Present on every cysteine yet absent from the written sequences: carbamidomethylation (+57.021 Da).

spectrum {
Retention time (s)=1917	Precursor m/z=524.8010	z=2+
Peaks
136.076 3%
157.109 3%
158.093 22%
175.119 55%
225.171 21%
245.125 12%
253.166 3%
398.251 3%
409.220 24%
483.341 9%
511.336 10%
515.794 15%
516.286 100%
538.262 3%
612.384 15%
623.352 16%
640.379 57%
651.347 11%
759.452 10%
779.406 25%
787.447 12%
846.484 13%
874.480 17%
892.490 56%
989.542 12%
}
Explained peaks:
* 157.109 = y1-H2O
* 158.093 = y1-NH3
* 175.119 = y1
* 245.125 = y2-NH3
* 253.166 = b2-NH3
* 398.251 = b3
* 409.220 = y3
* 483.341 = a4
* 511.336 = b4
* 515.794 = p-H2O 2+
* 516.286 = p-NH3 2+
* 538.262 = y4
* 612.384 = a5
* 623.352 = b5-NH3
* 640.379 = b5
* 651.347 = y5
* 759.452 = a6
* 779.406 = y6
* 787.447 = b6
* 846.484 = a7
* 874.480 = b7
* 892.490 = y7
Interpretation: RLQIEFSR (99%)
Calculated monoisotopic mass: 1047.5825 Da
Matched intensity: 93%
Neutral mass: 1047.587 Da

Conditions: Digestion: trypsin. The experiment used Q Exactive HF as its mass spectrometer.